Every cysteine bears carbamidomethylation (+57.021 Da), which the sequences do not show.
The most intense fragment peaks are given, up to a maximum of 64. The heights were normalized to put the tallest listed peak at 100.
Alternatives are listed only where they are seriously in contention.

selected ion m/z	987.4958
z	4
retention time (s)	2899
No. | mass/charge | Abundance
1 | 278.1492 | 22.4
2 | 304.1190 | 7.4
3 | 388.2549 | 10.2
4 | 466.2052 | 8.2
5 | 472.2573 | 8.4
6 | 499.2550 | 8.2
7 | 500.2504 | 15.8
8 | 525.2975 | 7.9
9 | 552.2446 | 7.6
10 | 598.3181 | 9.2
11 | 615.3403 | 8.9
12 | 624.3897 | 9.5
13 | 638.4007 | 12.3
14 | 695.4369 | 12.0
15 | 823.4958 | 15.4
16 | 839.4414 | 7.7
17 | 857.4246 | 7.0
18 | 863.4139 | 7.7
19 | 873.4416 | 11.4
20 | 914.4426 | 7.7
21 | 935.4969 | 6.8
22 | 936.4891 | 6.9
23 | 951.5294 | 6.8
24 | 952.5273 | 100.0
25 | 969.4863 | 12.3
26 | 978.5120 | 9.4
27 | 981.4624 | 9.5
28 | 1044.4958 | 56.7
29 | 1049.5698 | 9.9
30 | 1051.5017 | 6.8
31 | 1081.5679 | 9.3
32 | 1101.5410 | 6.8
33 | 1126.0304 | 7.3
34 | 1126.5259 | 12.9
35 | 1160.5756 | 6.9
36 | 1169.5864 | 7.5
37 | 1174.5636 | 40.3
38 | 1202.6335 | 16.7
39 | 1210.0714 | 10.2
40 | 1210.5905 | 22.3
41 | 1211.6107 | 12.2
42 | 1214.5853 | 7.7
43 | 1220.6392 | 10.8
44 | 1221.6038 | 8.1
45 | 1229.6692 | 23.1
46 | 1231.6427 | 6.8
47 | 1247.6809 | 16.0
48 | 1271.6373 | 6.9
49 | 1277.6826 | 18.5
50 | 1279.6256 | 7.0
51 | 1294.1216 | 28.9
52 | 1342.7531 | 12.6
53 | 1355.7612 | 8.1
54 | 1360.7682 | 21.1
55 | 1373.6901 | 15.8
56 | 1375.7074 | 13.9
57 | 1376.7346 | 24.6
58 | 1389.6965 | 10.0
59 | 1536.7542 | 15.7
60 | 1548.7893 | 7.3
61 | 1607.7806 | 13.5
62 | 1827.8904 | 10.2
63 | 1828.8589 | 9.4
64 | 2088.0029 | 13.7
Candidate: LFIIHAQEPPTIPAAPYPYGYAYYEEWQHLLQK 85%; something unlisted 15%
PTMs: none | Chemical formula: C192H268N42O49 | Monoisotopic mass: 3945.9770 Da | Error: -5.8 ppm | Explained intensity: 60% | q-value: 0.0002
Assigned peaks:
388.2549	y3
466.2052	internal HAQE
500.2504	internal PAAPY
525.2975	b9++
552.2446	internal PYGYA
615.3403	b11-H2O++
624.3897	b5
638.4007	y5
695.4369	b6
823.4958	b7
914.4426	y14++
935.4969	b8-NH3
952.5273	b8
1044.4958	y16++
1049.5698	b9
1081.5679	y8
1126.0304	y17++
1126.5259	y17++ isotope
1174.5636	y18++
1210.0714	y19++
1229.6692	b11-H2O
1247.6809	b11
1294.1216	y21++
1342.7531	b12-H2O
1360.7682	b12
1373.6901	y10
1536.7542	y11
1607.7806	y12
1827.8904	y14
2088.0029	y16

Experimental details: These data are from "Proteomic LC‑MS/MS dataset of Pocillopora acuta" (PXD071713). organism=Pocillopora acuta. The study asks which coral proteins change at the onset of metamorphosis, from swimming planula to the metamorphosis-committed settler (stage 4). Pools of larvae from distinct brooding Pocillopora acuta parent colonies were sampled at both stages to consider maternal carry-over effects. The sample: material: whole larvae (pool of 10); time: stage 4 settler. The protease used was trypsin. Setup: Q Exactive HF, HCD.